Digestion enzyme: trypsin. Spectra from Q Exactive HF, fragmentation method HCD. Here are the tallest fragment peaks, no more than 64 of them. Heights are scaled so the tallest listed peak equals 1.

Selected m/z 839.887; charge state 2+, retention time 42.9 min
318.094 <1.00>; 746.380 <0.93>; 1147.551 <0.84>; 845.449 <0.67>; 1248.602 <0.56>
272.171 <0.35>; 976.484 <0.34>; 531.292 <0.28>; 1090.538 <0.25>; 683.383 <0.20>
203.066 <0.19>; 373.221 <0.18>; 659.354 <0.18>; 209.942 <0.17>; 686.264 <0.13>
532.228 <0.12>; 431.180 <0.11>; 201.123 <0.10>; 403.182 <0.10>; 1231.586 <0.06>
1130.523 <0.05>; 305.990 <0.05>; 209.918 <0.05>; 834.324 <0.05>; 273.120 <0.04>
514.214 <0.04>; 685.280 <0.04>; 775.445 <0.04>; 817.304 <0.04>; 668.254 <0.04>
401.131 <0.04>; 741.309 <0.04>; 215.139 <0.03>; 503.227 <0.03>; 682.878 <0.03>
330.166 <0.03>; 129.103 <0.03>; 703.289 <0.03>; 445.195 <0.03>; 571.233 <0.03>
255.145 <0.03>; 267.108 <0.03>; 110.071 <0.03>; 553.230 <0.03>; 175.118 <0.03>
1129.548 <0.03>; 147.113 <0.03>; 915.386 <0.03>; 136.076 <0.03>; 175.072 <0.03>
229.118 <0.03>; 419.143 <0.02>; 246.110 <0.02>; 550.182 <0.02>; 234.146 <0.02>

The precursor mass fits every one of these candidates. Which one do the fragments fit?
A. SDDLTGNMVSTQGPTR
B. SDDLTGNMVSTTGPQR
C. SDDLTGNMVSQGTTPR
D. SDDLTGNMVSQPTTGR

Answer: C
Matched fragment ions of the b and y series: 15 for A, 14 for B, 17 for C and 15 for D.

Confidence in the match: 0.99
Ion assignments: y1+ (175.12), y2+ (272.17), y3+ (373.22), y5+ (531.29), y6+ (659.35), y7+ (746.38), y8+ (845.45), y9+ (976.48), y10+ (1090.54), y11+ (1147.55), y12+ (1248.60), b2+ (203.07), b3+ (318.09), b4+ (431.18), b5+ (532.23), b7+ (703.29), b8+ (834.32), y2-NH3+ (255.15), y11-H2O+ (1129.55), y11-NH3+ (1130.52), y12-NH3+ (1231.59), b5-H2O+ (514.21), b6-H2O+ (571.23), b7-H2O+ (685.28), b7-NH3+ (686.26), b8-NH3+ (817.30), b9-H2O+ (915.39), a2+ (175.07), a4+ (403.18), internal-DL-CO (201.12), internal-LT (215.14), internal-DL (229.12), internal-TGN (273.12), internal-DLT (330.17), internal-DDLT (445.20)